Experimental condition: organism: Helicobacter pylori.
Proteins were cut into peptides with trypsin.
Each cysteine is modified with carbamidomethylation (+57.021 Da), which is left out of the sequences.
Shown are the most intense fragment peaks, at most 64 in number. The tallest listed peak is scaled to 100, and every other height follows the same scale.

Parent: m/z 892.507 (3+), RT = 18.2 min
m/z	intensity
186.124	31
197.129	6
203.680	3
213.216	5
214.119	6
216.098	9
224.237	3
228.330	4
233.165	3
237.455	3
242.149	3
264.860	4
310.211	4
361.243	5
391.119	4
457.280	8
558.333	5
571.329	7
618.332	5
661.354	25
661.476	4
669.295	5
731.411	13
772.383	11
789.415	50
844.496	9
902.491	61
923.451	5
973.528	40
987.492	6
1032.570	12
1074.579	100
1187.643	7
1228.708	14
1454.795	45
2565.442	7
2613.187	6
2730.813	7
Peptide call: IKNDFLISTPVIFITALQDNATLK
Match probability: 99%
Other contenders: none in contention
Intensity explained: 69%
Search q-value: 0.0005
Organism: Helicobacter pylori
Measured neutral mass: 2674.499 Da
Peak labels:
mz,ion
361.243,y3
661.354,y6
789.415,y7
902.491,y8
973.528,y9
1074.579,y10
1187.643,y11
618.332,b5
731.411,b6
844.496,b7
1032.570,b9
1228.708,b11
772.383,y7-17
197.129,PV internal
242.149,LQ internal
310.211,PVI internal
457.280,PVIF internal